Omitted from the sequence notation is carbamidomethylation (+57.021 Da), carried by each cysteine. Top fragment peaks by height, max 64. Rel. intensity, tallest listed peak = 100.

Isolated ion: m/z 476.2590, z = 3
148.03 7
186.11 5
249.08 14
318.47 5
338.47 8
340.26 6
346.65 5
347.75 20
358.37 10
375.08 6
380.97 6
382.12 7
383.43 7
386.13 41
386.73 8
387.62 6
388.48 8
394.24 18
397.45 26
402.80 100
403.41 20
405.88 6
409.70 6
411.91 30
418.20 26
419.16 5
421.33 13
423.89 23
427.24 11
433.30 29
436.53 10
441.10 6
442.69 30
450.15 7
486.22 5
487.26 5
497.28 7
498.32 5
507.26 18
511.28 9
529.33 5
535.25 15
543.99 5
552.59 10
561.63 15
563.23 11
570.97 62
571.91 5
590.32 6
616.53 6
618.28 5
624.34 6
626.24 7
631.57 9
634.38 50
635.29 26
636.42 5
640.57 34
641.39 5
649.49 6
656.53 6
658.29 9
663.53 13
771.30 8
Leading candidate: TGKAKGLHAKTGEE [firm, 99%]
Formula: C60H103N19O21 | Precursor error: -1.7 ppm | Precursor neutral mass: 1425.755 Da
Fragment matches: y1 148.03 | b4-H2O 340.26 | b4 358.37 | y7++ 386.13 | b8++ 397.45 | y12+++ or b9-H2O++ 423.89 | y8++ or y13+++ 442.69 | b5 486.22 | y10++ 535.25 | y5 563.23 | y11++ 570.97 | b13-H2O++ 631.57 | y6 634.38 | y6 iso1 635.29 | b13++ 640.57 | b7 656.53 | y13++ 663.53 | y7 771.30

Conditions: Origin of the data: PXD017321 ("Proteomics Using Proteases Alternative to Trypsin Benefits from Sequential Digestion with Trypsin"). Organism of origin: Schizosaccharomyces pombe OY26. Sample details: strain: oy26; material: whole cell lysate; extract: in-gel digest with GluC. The sample was digested using Glu-C. The instrument in this experiment was LTQ Orbitrap Elite; ions were fragmented by CID. Fragments were measured at unit resolution, so match them within 0.5 m/z.